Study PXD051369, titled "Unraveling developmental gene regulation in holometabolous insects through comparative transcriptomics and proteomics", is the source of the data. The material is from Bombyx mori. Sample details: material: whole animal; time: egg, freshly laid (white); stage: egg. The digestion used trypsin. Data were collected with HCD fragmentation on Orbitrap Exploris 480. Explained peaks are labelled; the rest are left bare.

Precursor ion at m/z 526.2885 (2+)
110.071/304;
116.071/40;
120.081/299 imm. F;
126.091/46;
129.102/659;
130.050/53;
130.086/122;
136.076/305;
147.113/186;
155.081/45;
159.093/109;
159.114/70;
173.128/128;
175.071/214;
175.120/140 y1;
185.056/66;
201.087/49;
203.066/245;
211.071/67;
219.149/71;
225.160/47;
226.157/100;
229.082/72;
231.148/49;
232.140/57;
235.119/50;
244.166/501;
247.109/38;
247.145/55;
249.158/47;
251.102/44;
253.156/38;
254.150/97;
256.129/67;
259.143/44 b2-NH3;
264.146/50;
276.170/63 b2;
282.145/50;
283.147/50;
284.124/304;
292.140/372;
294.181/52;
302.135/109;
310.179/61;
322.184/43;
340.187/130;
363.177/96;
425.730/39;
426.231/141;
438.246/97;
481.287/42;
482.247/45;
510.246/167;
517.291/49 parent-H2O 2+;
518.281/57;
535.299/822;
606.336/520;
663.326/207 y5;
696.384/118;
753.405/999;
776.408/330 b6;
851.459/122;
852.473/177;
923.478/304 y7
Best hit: KFIQMQTR (probable)
Modifications: none | Monoisotopic mass: 1050.5644 Da | Cleavages seen: 5 of 7 | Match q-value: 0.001 | Source protein: B3/B4 tRNA-binding domain-containing protein (A0A8R1WIQ6) | Position in protein: 319-326 | Species: Bombyx mori | Precursor neutral mass: 1050.562 Da | Order not fixed by the main ion series: Q4-Q6